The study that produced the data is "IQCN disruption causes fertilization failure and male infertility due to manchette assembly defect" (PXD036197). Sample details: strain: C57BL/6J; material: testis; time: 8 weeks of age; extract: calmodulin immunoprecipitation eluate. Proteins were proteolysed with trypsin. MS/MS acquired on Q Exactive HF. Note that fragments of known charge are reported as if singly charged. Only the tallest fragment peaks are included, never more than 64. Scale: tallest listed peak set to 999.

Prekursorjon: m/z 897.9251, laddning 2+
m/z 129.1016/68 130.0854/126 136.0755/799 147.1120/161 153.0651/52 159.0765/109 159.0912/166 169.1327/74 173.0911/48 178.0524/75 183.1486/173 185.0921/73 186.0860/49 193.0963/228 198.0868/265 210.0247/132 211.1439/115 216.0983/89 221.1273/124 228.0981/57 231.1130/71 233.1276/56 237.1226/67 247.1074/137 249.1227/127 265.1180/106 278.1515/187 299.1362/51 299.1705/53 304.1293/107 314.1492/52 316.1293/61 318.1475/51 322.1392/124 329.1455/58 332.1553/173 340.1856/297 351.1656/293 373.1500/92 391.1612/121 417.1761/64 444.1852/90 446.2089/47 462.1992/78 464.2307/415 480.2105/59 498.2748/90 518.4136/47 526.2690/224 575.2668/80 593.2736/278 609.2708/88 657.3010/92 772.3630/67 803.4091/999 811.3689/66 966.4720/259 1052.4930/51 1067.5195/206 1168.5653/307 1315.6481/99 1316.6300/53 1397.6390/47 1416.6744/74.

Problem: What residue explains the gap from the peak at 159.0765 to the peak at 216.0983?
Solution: Gap 57.0218: glycine (G), residue mass 57.0215.

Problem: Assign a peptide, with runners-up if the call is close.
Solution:
- ASGYTFTTYPIEWMK (prob. 99%)

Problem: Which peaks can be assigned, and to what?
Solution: [(129.1016, "y1-H2O"), (130.0854, "y1-NH3"), (136.0755, "imm. Y"), (147.1120, "y1"), (159.0765, "b2"), (159.0912, "imm. W"), (183.1486, "int PI-CO"), (198.0868, "b3-H2O"), (211.1439, "int PI"), (216.0983, "b3"), (221.1273, "int TF-CO"), (231.1130, "int TF-H2O"), (237.1226, "int YT-CO"), (247.1074, "int YT-H2O"), (249.1227, "int TF"), (265.1180, "int YT"), (278.1515, "y2"), (304.1293, "int GYT-H2O"), (316.1293, "int EW"), (322.1392, "int GYT"), (340.1856, "int PIE"), (462.1992, "b5-H2O"), (464.2307, "y3"), (480.2105, "b5"), (575.2668, "y4-H2O"), (593.2736, "y4"), (609.2708, "b6-H2O"), (657.3010, "int PIEWM"), (803.4091, "y6"), (811.3689, "b8-H2O"), (966.4720, "y7"), (1067.5195, "y8"), (1168.5653, "y9"), (1315.6481, "y10"), (1416.6744, "y11")]

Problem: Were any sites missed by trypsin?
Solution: None were missed.